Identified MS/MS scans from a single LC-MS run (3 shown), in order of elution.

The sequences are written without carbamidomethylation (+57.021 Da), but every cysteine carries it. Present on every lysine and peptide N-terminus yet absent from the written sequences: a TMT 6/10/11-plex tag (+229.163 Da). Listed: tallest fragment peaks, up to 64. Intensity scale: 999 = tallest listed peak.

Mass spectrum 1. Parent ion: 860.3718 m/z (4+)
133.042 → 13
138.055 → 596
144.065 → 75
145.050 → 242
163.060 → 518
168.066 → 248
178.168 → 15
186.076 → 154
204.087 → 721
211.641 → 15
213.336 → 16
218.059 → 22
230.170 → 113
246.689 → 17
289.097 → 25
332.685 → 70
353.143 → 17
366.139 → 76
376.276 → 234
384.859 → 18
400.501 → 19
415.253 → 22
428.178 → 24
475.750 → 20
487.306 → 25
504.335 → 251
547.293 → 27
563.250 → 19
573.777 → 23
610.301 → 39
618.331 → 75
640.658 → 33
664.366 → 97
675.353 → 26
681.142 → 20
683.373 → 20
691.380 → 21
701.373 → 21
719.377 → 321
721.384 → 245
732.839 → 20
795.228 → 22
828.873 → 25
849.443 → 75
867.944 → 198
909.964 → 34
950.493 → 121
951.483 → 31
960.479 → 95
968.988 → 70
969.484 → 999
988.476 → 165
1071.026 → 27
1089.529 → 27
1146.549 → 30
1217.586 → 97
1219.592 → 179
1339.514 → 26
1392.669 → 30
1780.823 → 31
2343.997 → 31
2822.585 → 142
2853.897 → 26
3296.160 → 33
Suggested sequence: N[Glycan:HexNAc2Hex8]ATPGDTGAGCQK selected as M+1
Confidence: strong
Mods: an N-glycan of composition HexNAc2Hex8 on N1
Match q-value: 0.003
Protein: Mucin-5AC (MUC5AC, P98088)
Peak assignments: 133.042: imm C(cam), 138.055: HexNAc fragment oxonium, 144.065: HexNAc fragment oxonium, 168.066: HexNAc-2H2O oxonium, 186.076: HexNAc-H2O oxonium, 204.087: HexNAc oxonium, 218.059: internal GC, 230.170: tag ion, 289.097: internal CQ, 332.685: y3^2+, 366.139: HexHexNAc oxonium, 376.276: y1, 415.253: b2, 428.178: internal PGDTG, 475.750: y7^2+, 487.306: y2-17, 504.335: y2, 610.301: y10^2+, 664.366: y3, 721.384: y4, 849.443: y6, 867.944: Y0^2+, 950.493: y7, 969.484: Y1^2+, 1071.026: Y2^2+, 1219.592: y10

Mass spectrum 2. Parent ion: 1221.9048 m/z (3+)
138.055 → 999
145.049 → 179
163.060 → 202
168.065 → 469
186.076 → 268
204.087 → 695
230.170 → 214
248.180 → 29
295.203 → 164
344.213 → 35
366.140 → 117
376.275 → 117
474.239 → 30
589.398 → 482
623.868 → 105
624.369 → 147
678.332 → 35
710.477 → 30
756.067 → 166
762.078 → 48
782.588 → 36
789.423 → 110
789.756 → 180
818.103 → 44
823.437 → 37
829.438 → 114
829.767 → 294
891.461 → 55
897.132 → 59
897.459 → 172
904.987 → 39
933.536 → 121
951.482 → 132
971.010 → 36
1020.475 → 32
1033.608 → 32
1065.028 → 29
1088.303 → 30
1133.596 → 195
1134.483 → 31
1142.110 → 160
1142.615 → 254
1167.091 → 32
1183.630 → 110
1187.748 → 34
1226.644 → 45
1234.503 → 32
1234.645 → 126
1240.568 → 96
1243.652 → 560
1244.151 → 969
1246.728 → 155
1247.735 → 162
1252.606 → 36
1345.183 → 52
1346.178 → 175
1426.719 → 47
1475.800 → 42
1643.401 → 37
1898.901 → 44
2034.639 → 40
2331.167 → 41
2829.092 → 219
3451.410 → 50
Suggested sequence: N[Glycan:HexNAc2Hex6]MSFVNDLTVTQDGRK selected as M+2
Confidence: strong
Mods: an N-glycan of composition HexNAc2Hex6 on N1
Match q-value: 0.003
Protein: Adipocyte plasma membrane-associated protein (APMAP, Q9HDC9)
Peak assignments: 138.055: HexNAc fragment oxonium, 168.065: HexNAc-2H2O oxonium, 186.076: HexNAc-H2O oxonium, 204.087: HexNAc oxonium, 230.170: tag ion, 295.203: y3^2+, 344.213: b1, 366.140: HexHexNAc oxonium, 376.275: y1, 589.398: y3, 623.868: y9^2+, 624.369: y9^2+ M+1, 829.438: Y1^3+, 829.767: Y1^3+ M+1, 897.132: Y2^3+, 897.459: Y2^3+ M+1, 904.987: y14^2+, 933.536: y6, 1142.110: Y0^2+, 1142.615: Y0^2+ M+1, 1243.652: Y1^2+, 1244.151: Y1^2+ M+1, 1246.728: y9, 1247.735: y9 M+1, 1345.183: Y2^2+, 1475.800: y11

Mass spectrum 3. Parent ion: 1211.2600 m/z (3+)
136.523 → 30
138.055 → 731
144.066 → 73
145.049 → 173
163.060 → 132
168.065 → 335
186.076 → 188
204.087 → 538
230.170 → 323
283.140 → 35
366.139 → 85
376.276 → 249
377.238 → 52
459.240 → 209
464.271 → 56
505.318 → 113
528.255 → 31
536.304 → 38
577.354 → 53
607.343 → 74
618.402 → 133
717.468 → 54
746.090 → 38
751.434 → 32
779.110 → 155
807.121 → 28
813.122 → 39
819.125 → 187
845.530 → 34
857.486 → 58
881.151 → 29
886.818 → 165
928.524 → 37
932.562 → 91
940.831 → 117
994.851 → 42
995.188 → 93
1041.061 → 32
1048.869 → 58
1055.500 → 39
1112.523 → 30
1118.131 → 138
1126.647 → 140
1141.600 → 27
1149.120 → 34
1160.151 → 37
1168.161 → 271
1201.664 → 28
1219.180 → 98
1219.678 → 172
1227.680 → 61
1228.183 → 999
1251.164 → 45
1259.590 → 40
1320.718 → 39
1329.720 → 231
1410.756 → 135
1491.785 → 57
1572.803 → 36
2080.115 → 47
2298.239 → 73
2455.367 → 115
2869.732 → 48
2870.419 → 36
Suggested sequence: FSLCSIRN[Glycan:HexNAc2Hex6]ISQVLEK selected as M+1
Confidence: strong
Mods: an N-glycan of composition HexNAc2Hex6 on N8
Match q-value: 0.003
Protein: Disintegrin and metalloproteinase domain-containing protein 10 (ADAM10, O14672)
Peak assignments: 138.055: HexNAc fragment oxonium, 144.066: HexNAc fragment oxonium, 168.065: HexNAc-2H2O oxonium, 186.076: HexNAc-H2O oxonium, 204.087: HexNAc oxonium, 230.170: tag ion, 366.139: HexHexNAc oxonium, 376.276: y1, 377.238: b1, 464.271: b2, 505.318: y2, 577.354: b3, 618.402: y3, 717.468: y4, 751.434: Y0^3+, 819.125: Y1^3+, 845.530: y5, 886.818: Y2^3+, 932.562: y6, 940.831: Y3^3+, 994.851: Y4^3+, 995.188: Y4^3+ M+1, 1048.869: Y5^3+, 1126.647: Y0^2+, 1228.183: Y1^2+, 1320.718: b9, 1329.720: Y2^2+, 1410.756: Y3^2+, 1491.785: Y4^2+, 1572.803: Y5^2+, 2455.367: Y1

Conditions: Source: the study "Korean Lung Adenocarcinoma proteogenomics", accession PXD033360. The biological material was derived from Homo sapiens. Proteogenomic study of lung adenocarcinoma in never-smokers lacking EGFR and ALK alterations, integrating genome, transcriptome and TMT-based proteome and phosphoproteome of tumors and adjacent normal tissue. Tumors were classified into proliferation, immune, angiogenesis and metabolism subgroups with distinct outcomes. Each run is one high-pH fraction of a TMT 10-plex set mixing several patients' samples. Recorded for this sample: material: lung tissue; clinical group: never-smoker lung adenocarcinoma without EGFR or ALK alteration; extract: tryptic peptides, high-pH reversed-phase fraction, global proteome; fraction: 21. Digestion: trypsin. How were the spectra acquired? On Q Exactive, using HCD.